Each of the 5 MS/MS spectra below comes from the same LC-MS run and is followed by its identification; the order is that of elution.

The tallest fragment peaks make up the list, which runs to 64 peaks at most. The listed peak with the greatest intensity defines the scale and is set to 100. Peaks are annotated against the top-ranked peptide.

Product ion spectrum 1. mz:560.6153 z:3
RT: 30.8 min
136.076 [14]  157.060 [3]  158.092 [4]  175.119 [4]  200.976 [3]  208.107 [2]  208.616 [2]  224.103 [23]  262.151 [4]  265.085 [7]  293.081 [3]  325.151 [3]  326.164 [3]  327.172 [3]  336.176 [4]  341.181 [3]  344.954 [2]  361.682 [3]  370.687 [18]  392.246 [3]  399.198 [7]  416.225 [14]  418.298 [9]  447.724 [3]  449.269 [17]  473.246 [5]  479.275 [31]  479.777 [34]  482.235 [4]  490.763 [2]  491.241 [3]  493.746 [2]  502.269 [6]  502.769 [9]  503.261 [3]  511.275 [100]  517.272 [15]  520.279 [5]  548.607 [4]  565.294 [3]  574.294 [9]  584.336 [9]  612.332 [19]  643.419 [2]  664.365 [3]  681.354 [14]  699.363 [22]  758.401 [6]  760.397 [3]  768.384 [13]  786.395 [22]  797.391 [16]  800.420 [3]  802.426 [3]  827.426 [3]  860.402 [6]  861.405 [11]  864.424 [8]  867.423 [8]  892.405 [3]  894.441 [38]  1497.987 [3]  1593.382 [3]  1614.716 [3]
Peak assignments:
136.08: immonium Y
158.09: y1-17
175.12: y1
208.62: y4^2
224.10: internal PGS(-18.01)
262.15: y2
325.15: internal S(-18.01)PGT
327.17: y7-18^2
336.18: y7^2
361.68: y8-18^2
370.69: y8^2
392.25: b1
399.20: y9^2
416.23: y4
447.72: y10^2
449.27: b2
482.24: y11-18^2
491.24: y11^2
517.27: y5
574.29: y6
584.34: a3
612.33: b3
681.35: b4-18
699.36: b4
758.40: a5
768.38: b5-18
786.40: b5
797.39: y9
894.44: y10
Proposed sequence: (+304.21)-SGYSSPGS(-18.01)PGTPGSR
Match confidence: high, 85%
Other candidates: none of these - very low, 15%

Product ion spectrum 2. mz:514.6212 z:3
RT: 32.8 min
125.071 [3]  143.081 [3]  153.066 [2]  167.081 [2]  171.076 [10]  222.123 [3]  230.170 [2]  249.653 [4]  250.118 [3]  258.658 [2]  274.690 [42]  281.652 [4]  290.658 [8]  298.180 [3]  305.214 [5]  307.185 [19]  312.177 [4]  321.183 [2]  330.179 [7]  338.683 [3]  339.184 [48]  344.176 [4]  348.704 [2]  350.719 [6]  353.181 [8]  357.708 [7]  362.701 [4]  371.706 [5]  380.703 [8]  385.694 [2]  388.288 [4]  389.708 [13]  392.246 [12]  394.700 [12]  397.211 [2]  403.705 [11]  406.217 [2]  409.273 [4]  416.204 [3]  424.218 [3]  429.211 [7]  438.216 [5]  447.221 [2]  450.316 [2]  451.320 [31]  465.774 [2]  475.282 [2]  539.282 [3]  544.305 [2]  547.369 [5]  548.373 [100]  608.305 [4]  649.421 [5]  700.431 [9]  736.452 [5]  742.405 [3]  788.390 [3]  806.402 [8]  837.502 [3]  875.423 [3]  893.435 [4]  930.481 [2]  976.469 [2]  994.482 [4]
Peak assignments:
167.08: internal S(-18.01)P
274.69: y2^2
305.21: cleaved tag
392.25: b1
451.32: y1
475.28: b2-64
539.28: b2
544.31: b3-64
548.37: y2
608.31: b3
649.42: y3
736.45: y4
742.41: b5-64
788.39: b5-18
806.40: b5
837.50: y5
875.42: b6-18
893.44: b6
930.48: b7-64
976.47: b7-18
994.48: b7
Proposed sequence: (+304.21)-SM(+15.99)S(-18.01)PTSTPK(+304.21)
Match confidence: high, 85%
Other candidates: none of these - very low, 15%

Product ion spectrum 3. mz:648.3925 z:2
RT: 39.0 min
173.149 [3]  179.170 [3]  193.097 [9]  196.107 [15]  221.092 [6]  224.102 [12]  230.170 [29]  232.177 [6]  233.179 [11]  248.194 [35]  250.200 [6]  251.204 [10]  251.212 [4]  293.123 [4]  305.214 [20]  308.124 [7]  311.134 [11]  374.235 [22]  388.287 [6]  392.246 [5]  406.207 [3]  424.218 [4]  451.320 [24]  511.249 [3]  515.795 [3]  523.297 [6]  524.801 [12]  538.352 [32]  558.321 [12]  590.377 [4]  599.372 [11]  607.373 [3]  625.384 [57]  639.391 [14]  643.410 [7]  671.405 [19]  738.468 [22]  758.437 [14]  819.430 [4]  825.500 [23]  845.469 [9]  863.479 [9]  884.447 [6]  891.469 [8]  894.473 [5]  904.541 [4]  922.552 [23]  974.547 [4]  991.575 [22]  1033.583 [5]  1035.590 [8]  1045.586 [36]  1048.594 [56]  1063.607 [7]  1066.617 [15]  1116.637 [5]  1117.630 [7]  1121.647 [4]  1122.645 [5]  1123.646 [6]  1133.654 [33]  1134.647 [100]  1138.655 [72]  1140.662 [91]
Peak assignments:
305.21: cleaved tag
374.24: b1
451.32: y1
538.35: y2
558.32: b3
607.37: y3-18
625.38: y3
639.39: precursor-18^2
643.41: a4
671.41: b4
738.47: y4
758.44: b5
825.50: y5
845.47: b6
904.54: y6-18
922.55: y6
Proposed sequence: (+304.21)-S(-18.01)PSLSSK(+304.21)
Match confidence: high, 90%

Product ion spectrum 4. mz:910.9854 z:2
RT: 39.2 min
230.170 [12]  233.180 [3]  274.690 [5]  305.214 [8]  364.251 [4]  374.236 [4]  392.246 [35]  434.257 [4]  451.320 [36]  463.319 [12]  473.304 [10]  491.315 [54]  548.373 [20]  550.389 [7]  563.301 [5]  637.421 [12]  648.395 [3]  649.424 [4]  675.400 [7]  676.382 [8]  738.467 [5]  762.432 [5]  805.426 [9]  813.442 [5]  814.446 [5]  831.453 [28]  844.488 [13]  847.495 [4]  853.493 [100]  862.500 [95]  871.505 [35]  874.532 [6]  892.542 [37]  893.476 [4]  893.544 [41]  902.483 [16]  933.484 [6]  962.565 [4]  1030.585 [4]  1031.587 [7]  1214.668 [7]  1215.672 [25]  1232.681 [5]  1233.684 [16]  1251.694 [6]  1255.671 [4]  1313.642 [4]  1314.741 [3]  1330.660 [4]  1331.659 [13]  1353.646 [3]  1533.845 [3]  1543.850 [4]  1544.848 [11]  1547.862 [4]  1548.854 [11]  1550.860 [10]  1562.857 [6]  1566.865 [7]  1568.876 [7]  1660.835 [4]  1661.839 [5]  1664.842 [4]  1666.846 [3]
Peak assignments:
305.21: cleaved tag
364.25: a1
392.25: b1
451.32: y1
463.32: a2
473.30: b2-18
491.32: b2
550.39: y2
637.42: y3
675.40: b4
738.47: y4
762.43: b5
831.45: b6-98
874.53: y6-18
892.54: y6
893.54: y6+i
1232.68: y10-98
1313.64: y10-17
1330.66: y10
Proposed sequence: (+304.21)-SVPSSS(+79.97)PGTSVK(+304.21)
Match confidence: very high, 98%

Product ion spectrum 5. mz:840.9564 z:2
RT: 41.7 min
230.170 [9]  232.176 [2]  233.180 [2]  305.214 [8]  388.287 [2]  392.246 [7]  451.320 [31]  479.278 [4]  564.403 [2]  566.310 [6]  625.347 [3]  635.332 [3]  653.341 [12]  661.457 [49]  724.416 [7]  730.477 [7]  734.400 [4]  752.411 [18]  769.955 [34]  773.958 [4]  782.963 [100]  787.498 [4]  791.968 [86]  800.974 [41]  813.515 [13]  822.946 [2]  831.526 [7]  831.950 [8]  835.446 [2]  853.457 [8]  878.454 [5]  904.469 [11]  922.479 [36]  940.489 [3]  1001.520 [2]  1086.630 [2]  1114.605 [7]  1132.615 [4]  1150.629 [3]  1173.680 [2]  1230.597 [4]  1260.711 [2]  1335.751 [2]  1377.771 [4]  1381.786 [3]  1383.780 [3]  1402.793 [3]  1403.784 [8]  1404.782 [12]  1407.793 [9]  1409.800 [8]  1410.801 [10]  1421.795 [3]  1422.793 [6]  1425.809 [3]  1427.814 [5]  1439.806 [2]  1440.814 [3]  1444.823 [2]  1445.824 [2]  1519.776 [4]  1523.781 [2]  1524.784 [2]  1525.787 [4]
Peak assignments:
305.21: cleaved tag
392.25: b1
451.32: y1
479.28: b2
564.40: y2
566.31: b3
625.35: a4
635.33: b4-18
653.34: b4
661.46: y3
724.42: a5
730.48: y4-98
734.40: b5-18
752.41: b5
791.97: precursor-98^2
831.53: y5-98
831.95: precursor-18^2
835.45: b6-18
853.46: b6
922.48: b7-98
1132.62: b9-98
1230.60: b9
Proposed sequence: (+304.21)-SSSSVTS(+79.97)PIK(+304.21)
Match confidence: very high, 99%

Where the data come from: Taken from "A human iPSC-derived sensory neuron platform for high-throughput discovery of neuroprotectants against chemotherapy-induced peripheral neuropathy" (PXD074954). The sample analysed here came from Homo sapiens. The sample: run type: fraction series; extract: Fe-NTA phosphopeptide enrichment; fraction: 12. The proteins were cleaved with trypsin. The peptide ions were fragmented by HCD; the mass spectrometer was Orbitrap Ascend.